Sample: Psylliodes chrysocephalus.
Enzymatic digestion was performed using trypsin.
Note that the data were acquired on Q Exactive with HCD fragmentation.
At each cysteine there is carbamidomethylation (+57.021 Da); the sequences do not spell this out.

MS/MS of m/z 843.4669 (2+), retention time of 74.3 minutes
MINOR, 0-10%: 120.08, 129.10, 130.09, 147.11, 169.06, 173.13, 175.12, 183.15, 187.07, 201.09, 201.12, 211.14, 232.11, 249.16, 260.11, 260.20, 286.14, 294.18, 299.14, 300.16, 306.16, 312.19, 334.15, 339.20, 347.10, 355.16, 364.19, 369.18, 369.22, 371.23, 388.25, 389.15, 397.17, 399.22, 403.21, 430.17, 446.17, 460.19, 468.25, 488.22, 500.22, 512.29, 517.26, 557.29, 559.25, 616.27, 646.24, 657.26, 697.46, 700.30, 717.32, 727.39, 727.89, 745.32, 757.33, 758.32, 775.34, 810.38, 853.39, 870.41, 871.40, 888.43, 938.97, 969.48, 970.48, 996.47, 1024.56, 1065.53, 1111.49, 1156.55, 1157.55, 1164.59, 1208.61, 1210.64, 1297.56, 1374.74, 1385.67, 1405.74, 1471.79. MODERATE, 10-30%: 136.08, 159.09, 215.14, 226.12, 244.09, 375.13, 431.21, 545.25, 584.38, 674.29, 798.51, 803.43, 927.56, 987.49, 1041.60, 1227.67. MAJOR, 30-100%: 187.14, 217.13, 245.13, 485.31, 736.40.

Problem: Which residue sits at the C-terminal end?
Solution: Lysine, written K.

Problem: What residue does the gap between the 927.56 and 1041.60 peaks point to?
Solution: Taking the difference yields 114.04, in agreement with asparagine (N), residue mass 114.04.

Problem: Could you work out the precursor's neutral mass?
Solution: Subtract 1.00728 from the m/z and multiply the result by 2: 1684.919 Da.

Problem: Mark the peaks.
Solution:
120.08,imm(F)
129.10,y1-H2O
130.09,y1-NH3
147.11,y1
159.09,imm(W)
183.15,internal-LP-CO
187.14,a2
211.14,internal-LP
215.14,b2
217.13,internal-PF-CO
226.12,internal-PQ
244.09,internal-NE
245.13,internal-PF
260.20,y2
294.18,b3-H2O
306.16,internal-FW-CO
312.19,b3
334.15,internal-FW
339.20,internal-PQI
371.23,y3-NH3
388.25,y3
431.21,internal-PFW
485.31,y4
512.29,y9-H2O^2+
545.25,internal-PFWN
584.38,y5
674.29,internal-PFWNE
697.46,y6
727.39,y12-H2O^2+
727.89,y12-NH3^2+
736.40,y12^2+
775.34,internal-PFWNET
798.51,y7
870.41,b7-H2O
871.40,b7-NH3
888.43,b7
927.56,y8
1041.60,y9
1210.64,y10-NH3
1227.67,y10
1374.74,y11
1471.79,y12

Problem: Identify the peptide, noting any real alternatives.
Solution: TLPFWNETIVPQIK (confidence 99%)

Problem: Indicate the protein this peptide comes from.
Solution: Phosphoglycerate mutase (PSYICH_LOCUS4495, A0A9P0CMQ4), residues 197 to 210.

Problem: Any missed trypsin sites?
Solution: Zero.

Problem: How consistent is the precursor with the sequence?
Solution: Error in ppm: +0.2 (calculated m/z 843.4667).